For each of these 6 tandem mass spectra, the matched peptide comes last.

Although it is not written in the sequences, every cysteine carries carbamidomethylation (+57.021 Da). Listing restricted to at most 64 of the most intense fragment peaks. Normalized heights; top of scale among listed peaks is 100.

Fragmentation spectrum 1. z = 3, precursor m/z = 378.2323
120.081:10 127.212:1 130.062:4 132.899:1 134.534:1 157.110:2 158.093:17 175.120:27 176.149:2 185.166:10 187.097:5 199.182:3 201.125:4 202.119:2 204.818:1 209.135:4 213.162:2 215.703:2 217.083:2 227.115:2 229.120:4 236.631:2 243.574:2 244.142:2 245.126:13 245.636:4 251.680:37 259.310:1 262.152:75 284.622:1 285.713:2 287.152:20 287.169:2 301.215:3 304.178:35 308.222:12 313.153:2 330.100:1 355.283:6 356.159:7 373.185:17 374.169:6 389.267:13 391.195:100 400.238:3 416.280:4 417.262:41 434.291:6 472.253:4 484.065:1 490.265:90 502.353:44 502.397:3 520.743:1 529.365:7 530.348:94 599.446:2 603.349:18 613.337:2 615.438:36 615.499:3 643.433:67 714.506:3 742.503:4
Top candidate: FRLILVESR (almost certain, 99%)
Assigned peaks:
| m/z | ion |
|---|---|
| 391.20 | y3 |
| 530.35 | b4 |
| 490.27 | y4 |
| 262.15 | y2 |
| 643.43 | b5 |
| 502.35 | a4 |
| 417.26 | b3 |
| 615.44 | a5 |
| 304.18 | b2 |
| 175.12 | y1 |
| 287.15 | b2-NH3 |
| 603.35 | y5 |
| 373.19 | y3-H2O |
| 158.09 | y1-NH3 |
| 389.27 | a3 |
| 245.13 | y2-NH3 |
| 120.08 | F immonium |
| 185.17 | int. LV-CO |
| 374.17 | y3-NH3 |
| 187.10 | y3-H2O++ |
| 472.25 | y4-H2O |
| 742.50 | b6 |
| 201.13 | int. VE-CO |
| 229.12 | int. VE |
| 245.64 | y4++ |
| 209.14 | b3++ |
| 400.24 | b3-NH3 |
| 714.51 | a6 |
| 244.14 | y2-H2O |
| 217.08 | int. ES |
| 213.16 | int. LV |
| 236.63 | y4-H2O++ |
| 157.11 | y1-H2O |

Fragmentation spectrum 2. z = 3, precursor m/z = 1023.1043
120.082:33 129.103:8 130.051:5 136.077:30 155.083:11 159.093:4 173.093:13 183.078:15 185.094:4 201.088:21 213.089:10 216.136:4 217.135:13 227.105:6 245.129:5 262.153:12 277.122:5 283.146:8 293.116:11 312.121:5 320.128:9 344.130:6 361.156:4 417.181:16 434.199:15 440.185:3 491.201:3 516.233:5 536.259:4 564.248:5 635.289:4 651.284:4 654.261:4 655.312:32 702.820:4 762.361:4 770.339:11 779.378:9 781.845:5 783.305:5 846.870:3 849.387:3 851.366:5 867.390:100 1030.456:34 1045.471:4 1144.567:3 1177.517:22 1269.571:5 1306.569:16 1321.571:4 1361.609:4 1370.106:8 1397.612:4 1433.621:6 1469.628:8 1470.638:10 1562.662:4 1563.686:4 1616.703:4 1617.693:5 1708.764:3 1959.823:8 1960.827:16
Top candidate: EAEPFGDFSKPDMFYEFYPDTYESR (highly likely, 90%)
Assigned peaks:
| m/z | ion |
|---|---|
| 867.39 | y7 |
| 1030.46 | y8 |
| 120.08 | F immonium |
| 655.31 | y5 |
| 136.08 | Y immonium |
| 1177.52 | y9 |
| 201.09 | b2 |
| 417.18 | int. PFGD |
| 1960.83 | y15 iso1 |
| 1306.57 | y10 |
| 183.08 | b2-H2O |
| 434.20 | y7++ |
| 173.09 | a2 |
| 262.15 | y2 |
| 770.34 | y6 |
| 293.12 | int. YE |
| 213.09 | int. PD |
| 1470.64 | y11 iso1 |
| 320.13 | int. FGD |
| 1469.63 | y11 |
| 1959.82 | y15 |
| 344.13 | int. PDM |
| 1433.62 | b13-H2O |
| 227.11 | int. EP |
| 245.13 | y2-NH3 |
| 783.31 | int. PDMFYE |
| 277.12 | int. EF |
| 312.12 | b3-H2O |
| 1617.69 | y12 iso1 |
| 564.25 | int. PFGDF |
| 1616.70 | y12 |
| 216.14 | int. SK |
| 651.28 | int. PFGDFS |
| 654.26 | int. PDMFY |
| 185.09 | int. PD-CO |
| 440.19 | int. FYE |
| 849.39 | y7-H2O |
| 491.20 | int. PDMF |

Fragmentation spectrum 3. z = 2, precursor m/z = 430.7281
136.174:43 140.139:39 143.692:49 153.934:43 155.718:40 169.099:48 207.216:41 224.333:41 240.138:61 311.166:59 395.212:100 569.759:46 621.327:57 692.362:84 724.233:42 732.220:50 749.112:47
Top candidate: APAAHTHR (almost certain, 99%)
Assigned peaks:
| m/z | ion |
|---|---|
| 395.21 | y7++ |
| 692.36 | y6 |
| 240.14 | b3 |
| 311.17 | y5++ |
| 621.33 | y5 |
| 169.10 | b2 |

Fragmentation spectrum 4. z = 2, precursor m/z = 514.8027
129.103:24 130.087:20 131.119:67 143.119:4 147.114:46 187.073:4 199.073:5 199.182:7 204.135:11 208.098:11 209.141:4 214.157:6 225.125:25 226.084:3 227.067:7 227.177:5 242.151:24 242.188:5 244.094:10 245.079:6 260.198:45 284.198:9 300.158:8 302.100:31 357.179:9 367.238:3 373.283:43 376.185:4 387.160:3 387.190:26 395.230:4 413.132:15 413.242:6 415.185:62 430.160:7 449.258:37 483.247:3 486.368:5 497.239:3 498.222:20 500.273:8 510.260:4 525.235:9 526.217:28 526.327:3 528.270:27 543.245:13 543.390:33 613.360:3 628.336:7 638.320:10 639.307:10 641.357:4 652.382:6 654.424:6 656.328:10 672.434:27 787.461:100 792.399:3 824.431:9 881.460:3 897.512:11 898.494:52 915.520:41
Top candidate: IQDEGIIIK (almost certain, 99%)
Assigned peaks:
| m/z | ion |
|---|---|
| 787.46 | y7 |
| 415.19 | int. DEGI |
| 898.49 | y8-NH3 |
| 147.11 | y1 |
| 260.20 | y2 |
| 373.28 | y3 |
| 915.52 | y8 |
| 449.26 | y8-H2O++ |
| 543.39 | y5 |
| 302.10 | int. DEG |
| 526.22 | b5-NH3 |
| 672.43 | y6 |
| 225.13 | b2-NH3 |
| 129.10 | y1-H2O |
| 242.15 | b2 |
| 130.09 | y1-NH3 |
| 543.25 | b5 |
| 897.51 | y8-H2O |
| 638.32 | b6-H2O |
| 639.31 | b6-NH3 |
| 656.33 | b6 |
| 244.09 | int. QD |
| 525.24 | b5-H2O |
| 284.20 | int. GII |
| 357.18 | b3 |
| 300.16 | int. EGI |
| 628.34 | a6 |
| 227.07 | int. DE-H2O |
| 199.18 | int. II-CO |
| 430.16 | int. QDEG |
| 413.24 | int. EGII |
| 214.16 | a2 |
| 245.08 | int. DE |
| 654.42 | y6-H2O |
| 227.18 | int. II |
| 486.37 | y4 |
| 242.19 | y2-H2O |
| 187.07 | int. EG |

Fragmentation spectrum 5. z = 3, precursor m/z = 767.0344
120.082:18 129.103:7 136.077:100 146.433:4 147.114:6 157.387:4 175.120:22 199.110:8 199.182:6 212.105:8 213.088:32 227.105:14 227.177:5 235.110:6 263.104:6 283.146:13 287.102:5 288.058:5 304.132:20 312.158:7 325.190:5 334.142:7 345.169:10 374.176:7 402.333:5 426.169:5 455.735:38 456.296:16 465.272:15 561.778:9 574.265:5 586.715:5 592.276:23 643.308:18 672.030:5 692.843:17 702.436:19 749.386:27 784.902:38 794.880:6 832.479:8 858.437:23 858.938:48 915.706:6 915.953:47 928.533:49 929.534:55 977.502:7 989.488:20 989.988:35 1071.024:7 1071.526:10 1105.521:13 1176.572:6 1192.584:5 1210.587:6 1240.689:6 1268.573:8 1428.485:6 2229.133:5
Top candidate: GTYFDFAIVYPDMRSPTYR (almost certain, 99%)
Assigned peaks:
| m/z | ion |
|---|---|
| 136.08 | Y immonium |
| 915.95 | y15++ |
| 784.90 | y13++ |
| 455.74 | y7++ |
| 989.99 | y16++ iso1 |
| 213.09 | int. PD |
| 749.39 | y12++ |
| 858.44 | y14++ |
| 175.12 | y1 |
| 304.13 | b3-H2O |
| 989.49 | y16++ |
| 120.08 | F immonium |
| 643.31 | y10++ |
| 692.84 | y11++ |
| 1105.52 | y9-NH3 |
| 1071.53 | y17++ iso1 |
| 561.78 | y9++ |
| 1268.57 | y10-NH3 |
| 199.11 | int. PT |
| 334.14 | int. DFA |
| 1071.02 | y17++ |
| 263.10 | int. FD |
| 235.11 | int. FD-CO |
| 426.17 | int. YFD |

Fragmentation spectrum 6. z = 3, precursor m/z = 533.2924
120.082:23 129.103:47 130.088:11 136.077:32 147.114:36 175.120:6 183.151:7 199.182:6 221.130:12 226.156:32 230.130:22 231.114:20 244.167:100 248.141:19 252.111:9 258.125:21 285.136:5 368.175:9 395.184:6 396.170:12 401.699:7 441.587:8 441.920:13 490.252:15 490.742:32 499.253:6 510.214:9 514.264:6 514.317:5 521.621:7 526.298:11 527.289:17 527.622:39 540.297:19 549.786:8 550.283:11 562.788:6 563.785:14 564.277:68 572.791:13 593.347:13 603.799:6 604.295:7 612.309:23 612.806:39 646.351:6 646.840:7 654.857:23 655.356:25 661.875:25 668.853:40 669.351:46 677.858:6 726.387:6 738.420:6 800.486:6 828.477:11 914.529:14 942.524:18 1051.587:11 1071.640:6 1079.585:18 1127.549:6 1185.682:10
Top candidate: QFHNSNIRFPLPK (almost certain, 99%)
Assigned peaks:
| m/z | ion |
|---|---|
| 244.17 | y2 |
| 564.28 | b9-NH3++ |
| 129.10 | y1-H2O |
| 669.35 | b11-NH3++ |
| 668.85 | b11-H2O++ |
| 527.62 | precursor-NH3+++ |
| 612.81 | b10-NH3++ |
| 147.11 | y1 |
| 226.16 | y2-H2O |
| 490.74 | b8-NH3++ |
| 661.88 | y11++ |
| 120.08 | F immonium |
| 612.31 | b10-H2O++ |
| 258.13 | b2-H2O |
| 248.14 | a2 |
| 527.29 | precursor-H2O+++ |
| 490.25 | b8-H2O++ |
| 563.79 | b9-H2O++ |
| 441.92 | y11+++ iso1 |
| 572.79 | b9++ |
| 593.35 | y10++ |
| 396.17 | b3-NH3 |
| 130.09 | y1-NH3 |
| 1185.68 | y10 |
| 510.21 | b4-NH3 |
| 252.11 | int. HN |
| 441.59 | y11+++ |
| 1071.64 | y9 |
| 395.18 | b3-H2O |
| 499.25 | b8++ |
| 726.39 | b12++ |
| 677.86 | b11++ |
| 1127.55 | b9-NH3 |
| 285.14 | int. FH |
| 514.32 | int. IRFP |

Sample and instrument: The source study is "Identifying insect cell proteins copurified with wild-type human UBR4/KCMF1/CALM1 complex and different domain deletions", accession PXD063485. The sample material stems from Trichoplusia ni. The sample: strain: High Five cells; material: purified recombinant human UBR4/KCMF1/CALM1 complex with copurified insect proteins; extract: HisTrap affinity and size-exclusion purification. Enzymatic digestion was performed using trypsin. The fragmentation method was HCD, and the measurements were made on Orbitrap Exploris 480.